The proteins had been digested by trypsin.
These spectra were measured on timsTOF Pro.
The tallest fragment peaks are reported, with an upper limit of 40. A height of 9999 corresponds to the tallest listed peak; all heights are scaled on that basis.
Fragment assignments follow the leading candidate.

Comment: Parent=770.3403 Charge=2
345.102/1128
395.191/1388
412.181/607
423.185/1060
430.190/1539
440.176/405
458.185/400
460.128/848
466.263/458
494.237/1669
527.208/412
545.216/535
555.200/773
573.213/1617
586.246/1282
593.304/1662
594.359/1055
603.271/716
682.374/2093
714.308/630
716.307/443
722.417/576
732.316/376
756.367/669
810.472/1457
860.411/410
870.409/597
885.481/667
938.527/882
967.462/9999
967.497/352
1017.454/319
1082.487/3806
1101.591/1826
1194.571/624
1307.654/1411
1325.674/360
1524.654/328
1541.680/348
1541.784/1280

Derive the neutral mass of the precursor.
It comes to 1538.666 Da, via (m/z − 1.00728) × 2.

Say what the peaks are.
- y_4, 494.237
- y_5, 593.304
- y_6, 756.367
- y_7, 870.409
- y_8, 967.462
- y_9, 1082.487
- b_4, 345.102
- b_5, 458.185
- b_6, 573.213
- b_5-H2O, 440.176
- b_6-H2O, 555.200
- a_5, 430.190
- a_6, 545.216

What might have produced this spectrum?
GGDDLDPNYVMSTR (99%)

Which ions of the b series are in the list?
b4, b5 and b6.